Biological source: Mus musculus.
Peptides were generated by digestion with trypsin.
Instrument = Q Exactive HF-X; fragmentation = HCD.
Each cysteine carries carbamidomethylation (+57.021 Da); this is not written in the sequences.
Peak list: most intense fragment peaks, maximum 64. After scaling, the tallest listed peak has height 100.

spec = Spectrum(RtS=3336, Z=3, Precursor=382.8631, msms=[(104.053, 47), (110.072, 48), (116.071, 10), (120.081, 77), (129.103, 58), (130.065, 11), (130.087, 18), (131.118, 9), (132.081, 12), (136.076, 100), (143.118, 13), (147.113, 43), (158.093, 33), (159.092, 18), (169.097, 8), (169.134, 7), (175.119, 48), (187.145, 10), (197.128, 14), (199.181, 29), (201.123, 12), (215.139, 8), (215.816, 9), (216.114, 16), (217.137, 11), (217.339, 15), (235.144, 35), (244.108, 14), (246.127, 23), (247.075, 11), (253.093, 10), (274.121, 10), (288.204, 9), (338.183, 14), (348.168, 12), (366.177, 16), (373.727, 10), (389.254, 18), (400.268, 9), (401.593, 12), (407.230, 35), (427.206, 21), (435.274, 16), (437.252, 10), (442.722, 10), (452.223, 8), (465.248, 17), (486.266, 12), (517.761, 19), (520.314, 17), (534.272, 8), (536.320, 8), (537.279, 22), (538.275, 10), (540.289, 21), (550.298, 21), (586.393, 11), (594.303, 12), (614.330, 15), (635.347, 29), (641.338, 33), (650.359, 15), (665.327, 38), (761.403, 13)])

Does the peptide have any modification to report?
No, none to report.

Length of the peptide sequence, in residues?
9 amino acid residues.

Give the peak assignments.
y1 +R 175.119; y2 +Y 338.183; y3 +V 437.252; b2 +HD 253.093; b3 +L 366.177; b4 +V 465.248; y1-NH3 158.093; y4-NH3 534.272; b3-H2O 348.168; imm(M) 104.053; imm(H) 110.072; imm(Y) 136.076

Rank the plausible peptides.
HDLVMNVYR (very likely, 90%) / YVGWTLHDR (long shot, 10%)
Different peptides fit this precursor.

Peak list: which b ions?
b2, b3 and b4.

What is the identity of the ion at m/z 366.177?
The annotation at m/z 366.177 is b3, which stands for the first 3 residues (HDL), charge 1+.